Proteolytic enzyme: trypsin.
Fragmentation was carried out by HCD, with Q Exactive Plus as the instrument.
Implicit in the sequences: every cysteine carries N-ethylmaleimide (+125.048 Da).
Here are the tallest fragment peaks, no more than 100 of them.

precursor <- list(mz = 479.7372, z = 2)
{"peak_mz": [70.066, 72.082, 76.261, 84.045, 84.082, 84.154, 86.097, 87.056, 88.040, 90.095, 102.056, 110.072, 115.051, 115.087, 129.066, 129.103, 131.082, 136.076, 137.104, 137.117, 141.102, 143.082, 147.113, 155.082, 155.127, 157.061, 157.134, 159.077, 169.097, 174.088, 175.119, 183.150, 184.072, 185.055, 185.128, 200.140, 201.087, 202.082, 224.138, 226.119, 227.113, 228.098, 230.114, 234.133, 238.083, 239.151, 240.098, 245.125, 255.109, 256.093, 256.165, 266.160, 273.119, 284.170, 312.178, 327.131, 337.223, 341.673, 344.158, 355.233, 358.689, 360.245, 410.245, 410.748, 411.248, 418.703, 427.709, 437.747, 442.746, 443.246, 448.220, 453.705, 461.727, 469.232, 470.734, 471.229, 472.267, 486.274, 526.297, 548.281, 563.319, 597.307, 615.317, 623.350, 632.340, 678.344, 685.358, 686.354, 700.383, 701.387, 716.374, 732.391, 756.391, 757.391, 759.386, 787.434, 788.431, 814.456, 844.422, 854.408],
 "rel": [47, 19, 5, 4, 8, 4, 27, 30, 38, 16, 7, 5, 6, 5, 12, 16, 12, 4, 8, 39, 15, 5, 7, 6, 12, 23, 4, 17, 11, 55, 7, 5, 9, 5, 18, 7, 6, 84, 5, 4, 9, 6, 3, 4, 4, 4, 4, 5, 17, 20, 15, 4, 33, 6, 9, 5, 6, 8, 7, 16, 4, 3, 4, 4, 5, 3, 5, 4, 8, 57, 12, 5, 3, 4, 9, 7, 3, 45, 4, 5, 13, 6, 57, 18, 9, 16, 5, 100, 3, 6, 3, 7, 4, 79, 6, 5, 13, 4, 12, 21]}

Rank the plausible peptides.
1) NSAAEMVAR[Label:13C(6)15N(4)] (prob. 99%)

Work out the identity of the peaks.
* 185.128 = y1
* 256.165 = y2
* 355.233 = y3
* 486.274 = y4
* 615.317 = y5
* 686.354 = y6
* 757.391 = y7
* 844.422 = y8
* 202.082 = b2
* 273.119 = b3
* 344.158 = b4
* 337.223 = y3-H2O
* 597.307 = y5-H2O
* 184.072 = b2-H2O
* 185.055 = b2-NH3
* 255.109 = b3-H2O
* 256.093 = b3-NH3
* 327.131 = b4-NH3
* 87.056 = a1
* 174.088 = a2
* 245.125 = a3
* 470.734 = p-H2O++
* 115.087 = internal-AA-CO
* 131.082 = internal-SA-CO
* 143.082 = internal-AA
* 159.077 = internal-SA
* 201.087 = internal-AE
* 230.114 = internal-SAA
* 72.082 = V immonium
* 84.045 = E-H2O immonium
* 102.056 = E immonium

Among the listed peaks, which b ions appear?
b2, b3 and b4.

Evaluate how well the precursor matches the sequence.
The calculated m/z is 479.7361, so the error is +2.2 ppm.